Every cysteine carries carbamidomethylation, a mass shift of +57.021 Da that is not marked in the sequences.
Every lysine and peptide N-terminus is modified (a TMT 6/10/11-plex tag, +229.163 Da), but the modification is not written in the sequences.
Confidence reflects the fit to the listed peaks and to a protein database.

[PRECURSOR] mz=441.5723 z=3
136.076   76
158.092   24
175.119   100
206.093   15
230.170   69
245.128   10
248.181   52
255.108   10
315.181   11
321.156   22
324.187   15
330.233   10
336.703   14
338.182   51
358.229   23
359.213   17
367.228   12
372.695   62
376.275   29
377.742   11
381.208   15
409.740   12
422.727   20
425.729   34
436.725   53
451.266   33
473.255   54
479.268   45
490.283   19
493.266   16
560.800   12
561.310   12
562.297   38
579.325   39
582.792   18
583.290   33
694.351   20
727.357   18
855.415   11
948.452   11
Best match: QDRDQIYR
Conf.: high, 99%
Next best: none
Modifications: only the fixed ones | Elemental formula: C53[13C]4H92N17[15N]O18 | Precursor error: +0.7 ppm | Matched intensity: 69% | Bonds covered: 7 of 7 | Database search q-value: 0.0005 | From protein: Transformer-2 protein homolog beta (TRA2B, P62995) | Organism: Homo sapiens | Cleavage: one end was not made by the enzyme | Residues whose order the peaks leave open: none
Annotated peaks: 175.119 y(1); 338.182 y(2); 451.266 y(3); 579.325 y(4); 694.351 y(5); 425.729 y(6)++; 358.229 b(1); 473.255 b(2); 315.181 b(3)++; 372.695 b(4)++; 436.725 b(5)++; 493.266 b(6)++; 158.092 y(1)-NH3; 321.156 y(2)-NH3; 561.310 y(4)-H2O; 562.297 y(4)-NH3; 948.452 y(7)-NH3; 727.357 b(4)-NH3; 855.415 b(5)-NH3; 330.233 a(1); 136.076 Y immonium; 230.170 intact tag

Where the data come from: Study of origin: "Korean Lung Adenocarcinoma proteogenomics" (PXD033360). Species sampled: Homo sapiens. Conditions of this sample: material: lung tissue; clinical group: never-smoker lung adenocarcinoma without EGFR or ALK alteration; extract: tryptic peptides, high-pH reversed-phase fraction, global proteome; fraction: 11. Proteins were subjected to digestion with trypsin. Fragmentation was carried out by HCD, with Q Exactive as the instrument.